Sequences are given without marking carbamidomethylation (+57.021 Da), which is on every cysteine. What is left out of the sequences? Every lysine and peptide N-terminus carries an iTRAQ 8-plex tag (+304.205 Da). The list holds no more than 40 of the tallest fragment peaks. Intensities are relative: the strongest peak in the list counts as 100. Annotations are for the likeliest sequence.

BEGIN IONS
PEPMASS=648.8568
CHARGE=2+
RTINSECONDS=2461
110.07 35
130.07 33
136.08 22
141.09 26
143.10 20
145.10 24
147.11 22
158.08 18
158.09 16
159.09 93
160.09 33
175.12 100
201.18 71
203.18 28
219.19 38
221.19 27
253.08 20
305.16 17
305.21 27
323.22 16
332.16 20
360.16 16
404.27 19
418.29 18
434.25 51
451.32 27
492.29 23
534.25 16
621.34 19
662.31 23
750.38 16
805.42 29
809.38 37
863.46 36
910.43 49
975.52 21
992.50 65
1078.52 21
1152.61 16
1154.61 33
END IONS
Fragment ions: 175.12 -> y1 | 492.29 -> y4 | 621.34 -> y5 | 750.38 -> y6 | 863.46 -> y7 | 434.25 -> b1 | 805.42 -> b4 | 975.52 -> b6 | 158.09 -> y1-NH3 | 305.16 -> y2-NH3
Possible identities:
1. ELEEVAFR (very high)
PTMs: only the fixed ones | Mass error: -2.9 ppm | Explained intensity: 26% | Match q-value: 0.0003 | Protein match: Putative transport and Golgi organization protein 1 (C7M84_009288, A0A3R7QMM2) | Protein's organism: Penaeus vannamei | Observed mass: 1295.699 Da

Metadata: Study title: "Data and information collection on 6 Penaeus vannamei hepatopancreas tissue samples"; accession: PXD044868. Sampled organism(s): Penaeus vannamei. Cleaved with trypsin. The instrument used was Q Exactive HF.